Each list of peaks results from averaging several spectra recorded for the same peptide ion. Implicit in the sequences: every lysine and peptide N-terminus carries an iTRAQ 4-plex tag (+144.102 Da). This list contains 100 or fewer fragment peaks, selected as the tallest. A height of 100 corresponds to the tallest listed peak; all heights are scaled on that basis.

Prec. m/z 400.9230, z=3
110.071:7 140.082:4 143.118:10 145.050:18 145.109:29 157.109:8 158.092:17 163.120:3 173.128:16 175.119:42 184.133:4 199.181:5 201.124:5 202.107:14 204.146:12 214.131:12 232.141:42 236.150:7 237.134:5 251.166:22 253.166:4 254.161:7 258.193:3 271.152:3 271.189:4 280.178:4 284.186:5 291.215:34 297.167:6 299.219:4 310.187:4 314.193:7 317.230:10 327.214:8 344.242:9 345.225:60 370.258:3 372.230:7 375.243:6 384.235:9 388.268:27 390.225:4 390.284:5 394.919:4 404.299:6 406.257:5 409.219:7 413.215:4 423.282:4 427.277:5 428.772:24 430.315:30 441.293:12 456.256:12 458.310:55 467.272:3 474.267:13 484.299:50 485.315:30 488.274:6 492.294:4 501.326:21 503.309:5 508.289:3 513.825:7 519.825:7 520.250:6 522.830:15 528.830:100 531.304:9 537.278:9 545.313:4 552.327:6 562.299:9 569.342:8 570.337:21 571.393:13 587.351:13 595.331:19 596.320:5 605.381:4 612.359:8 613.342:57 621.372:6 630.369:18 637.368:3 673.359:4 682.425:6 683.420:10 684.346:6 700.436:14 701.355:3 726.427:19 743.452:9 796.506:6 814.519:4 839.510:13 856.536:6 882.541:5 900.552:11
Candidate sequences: {"SILIEGLRR": "99%"}
PTMs: only the fixed ones; Formula: C50[13C]3H97N16[15N]O14; Bonds covered: 6 of 8; Stretches of unproven order: G6-R8
Fragment matches: whole tag (145.109), y1-18 (157.109), y1-17 (158.092), y1 (175.119), a1 (204.146), b1 (232.141), y4^2 (251.166), y2-17 (314.193), a2 (317.230), b2-18 (327.214), b2 (345.225), y6^2 (372.230), p-18^3 (394.919), y3-17 (427.277), y7^2 (428.772), a3 (430.315), EGLR internal (456.256), b3 (458.310), y4-17 (484.299), y8^2 (485.315), y4 (501.326), b8^2 (513.825), b4 (571.393), y5-18 (612.359), y5-17 (613.342), y5 (630.369), b5-18 (682.425), b5 (700.436), y6-17 (726.427), y6 (743.452), y7-17 (839.510), y7 (856.536)

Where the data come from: The sample derives from Plasmodium falciparum. MS2 fragmentation method: HCD.